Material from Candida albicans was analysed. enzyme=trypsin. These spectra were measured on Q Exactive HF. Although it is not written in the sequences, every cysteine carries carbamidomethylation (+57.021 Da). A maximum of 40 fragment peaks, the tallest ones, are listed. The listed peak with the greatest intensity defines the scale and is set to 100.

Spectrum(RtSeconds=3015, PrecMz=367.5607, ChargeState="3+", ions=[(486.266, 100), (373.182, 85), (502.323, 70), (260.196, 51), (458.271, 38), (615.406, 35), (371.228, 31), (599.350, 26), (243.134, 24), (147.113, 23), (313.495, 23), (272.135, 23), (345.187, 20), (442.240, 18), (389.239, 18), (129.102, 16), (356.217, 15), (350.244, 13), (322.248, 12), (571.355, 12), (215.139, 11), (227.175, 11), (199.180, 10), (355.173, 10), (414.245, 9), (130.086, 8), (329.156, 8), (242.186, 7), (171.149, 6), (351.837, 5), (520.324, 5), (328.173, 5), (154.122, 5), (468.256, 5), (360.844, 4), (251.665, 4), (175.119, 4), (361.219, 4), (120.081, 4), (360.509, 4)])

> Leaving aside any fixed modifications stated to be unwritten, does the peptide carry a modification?
Modifications to report: none.

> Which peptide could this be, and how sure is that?
KLDEILELK (confidence 90%)

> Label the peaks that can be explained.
{"y4+": 502.323, "y2+": 260.196, "y5+": 615.406, "y3-H2O+": 371.228, "y1+": 147.113, "y3+": 389.239, "y1-H2O+": 129.102, "int(EIL)": 356.217, "y1-NH3+": 130.086, "b2+": 242.186, "y4++": 251.665}

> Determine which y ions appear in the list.
y1, y2, y3, y4 and y5.

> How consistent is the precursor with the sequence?
We calculate m/z 367.5569, so the error is +10.3 ppm.

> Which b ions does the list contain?
b2.